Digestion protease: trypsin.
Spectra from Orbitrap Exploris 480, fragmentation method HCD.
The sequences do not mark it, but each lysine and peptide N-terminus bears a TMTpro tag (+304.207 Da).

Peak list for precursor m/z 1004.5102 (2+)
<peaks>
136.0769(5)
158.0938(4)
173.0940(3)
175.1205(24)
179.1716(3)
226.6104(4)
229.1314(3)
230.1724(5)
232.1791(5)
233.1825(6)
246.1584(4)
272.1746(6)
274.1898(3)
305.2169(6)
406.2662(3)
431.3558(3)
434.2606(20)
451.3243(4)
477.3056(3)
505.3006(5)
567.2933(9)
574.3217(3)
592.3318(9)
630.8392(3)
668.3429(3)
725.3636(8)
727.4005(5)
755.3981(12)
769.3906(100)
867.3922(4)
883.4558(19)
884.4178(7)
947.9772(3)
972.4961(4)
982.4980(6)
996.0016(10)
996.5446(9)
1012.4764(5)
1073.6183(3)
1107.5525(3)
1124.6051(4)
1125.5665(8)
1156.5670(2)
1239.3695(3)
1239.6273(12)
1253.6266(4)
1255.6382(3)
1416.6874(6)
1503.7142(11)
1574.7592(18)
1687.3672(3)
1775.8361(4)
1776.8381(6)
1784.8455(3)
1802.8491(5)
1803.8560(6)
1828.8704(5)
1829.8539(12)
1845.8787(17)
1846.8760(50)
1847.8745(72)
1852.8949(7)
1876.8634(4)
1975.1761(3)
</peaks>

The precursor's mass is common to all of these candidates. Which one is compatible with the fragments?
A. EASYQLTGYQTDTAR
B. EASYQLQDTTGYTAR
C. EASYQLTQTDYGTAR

Answer: B

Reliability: 0.99
Fragment matches: 136.0769 (Imm-Y) | 158.0938 (y1-NH3) | 173.0940 (internal-TA) | 175.1205 (y1) | 229.1314 (y2-NH3) | 246.1584 (y2) | 305.2169 (cleaved tag) | 406.2662 (a1) | 434.2606 (b1) | 477.3056 (a2) | 505.3006 (b2) | 567.2933 (y5) | 574.3217 (b3-H2O) | 592.3318 (b3) | 668.3429 (y6) | 727.4005 (a4) | 755.3981 (b4) | 769.3906 (y7) | 867.3922 (y8-NH3) | 883.4558 (b5) | 884.4178 (y8) | 996.0016 (p-NH3 2+) | 996.5446 (b6) | 1012.4764 (y9) | 1124.6051 (b7) | 1125.5665 (y10) | 1239.6273 (b8) | 1253.6266 (y11) | 1416.6874 (y12) | 1503.7142 (y13) | 1574.7592 (y14)